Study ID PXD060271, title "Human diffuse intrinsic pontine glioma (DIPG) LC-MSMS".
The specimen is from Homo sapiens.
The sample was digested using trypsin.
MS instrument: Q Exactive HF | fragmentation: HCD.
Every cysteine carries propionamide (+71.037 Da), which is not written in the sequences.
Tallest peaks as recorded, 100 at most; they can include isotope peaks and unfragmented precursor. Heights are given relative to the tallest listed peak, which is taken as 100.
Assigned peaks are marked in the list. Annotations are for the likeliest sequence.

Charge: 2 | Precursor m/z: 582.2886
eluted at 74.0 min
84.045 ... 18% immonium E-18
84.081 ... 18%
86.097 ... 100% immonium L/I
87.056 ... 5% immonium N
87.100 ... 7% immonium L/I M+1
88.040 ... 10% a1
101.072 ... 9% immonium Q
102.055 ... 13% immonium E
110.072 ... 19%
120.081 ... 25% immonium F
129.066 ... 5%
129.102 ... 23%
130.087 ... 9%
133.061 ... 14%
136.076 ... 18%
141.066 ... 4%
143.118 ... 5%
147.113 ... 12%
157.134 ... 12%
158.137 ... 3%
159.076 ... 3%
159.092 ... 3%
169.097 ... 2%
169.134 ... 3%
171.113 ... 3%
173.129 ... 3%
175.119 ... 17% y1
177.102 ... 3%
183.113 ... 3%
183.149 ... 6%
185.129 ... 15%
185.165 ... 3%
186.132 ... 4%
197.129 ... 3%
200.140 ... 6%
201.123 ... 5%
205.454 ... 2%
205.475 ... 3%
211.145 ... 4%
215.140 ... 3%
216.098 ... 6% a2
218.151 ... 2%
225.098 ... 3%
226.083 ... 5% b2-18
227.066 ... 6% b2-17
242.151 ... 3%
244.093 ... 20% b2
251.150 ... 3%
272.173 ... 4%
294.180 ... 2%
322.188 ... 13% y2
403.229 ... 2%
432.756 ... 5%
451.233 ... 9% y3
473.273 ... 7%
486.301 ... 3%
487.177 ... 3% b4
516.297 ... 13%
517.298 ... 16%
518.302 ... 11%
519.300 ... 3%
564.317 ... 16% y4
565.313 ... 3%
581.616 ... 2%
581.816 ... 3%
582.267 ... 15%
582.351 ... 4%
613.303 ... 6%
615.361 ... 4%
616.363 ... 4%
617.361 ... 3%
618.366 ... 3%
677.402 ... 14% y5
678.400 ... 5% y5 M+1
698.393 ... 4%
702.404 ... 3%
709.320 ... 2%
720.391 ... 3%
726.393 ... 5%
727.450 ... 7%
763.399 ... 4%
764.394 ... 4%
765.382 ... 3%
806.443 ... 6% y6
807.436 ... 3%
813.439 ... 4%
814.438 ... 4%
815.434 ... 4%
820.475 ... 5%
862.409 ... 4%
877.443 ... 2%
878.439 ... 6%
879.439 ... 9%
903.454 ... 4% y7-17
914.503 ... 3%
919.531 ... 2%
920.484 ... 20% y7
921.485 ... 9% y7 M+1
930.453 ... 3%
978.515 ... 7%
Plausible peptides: {"DQNELLEFR": "99%"}
Calculated mass: 1162.5619 Da | Precursor error: +0.7 ppm | Intensity explained: 44% | Bonds covered: 7 of 8 | Neutral mass: 1162.563 Da | Order not shown by the fragments: D1-Q2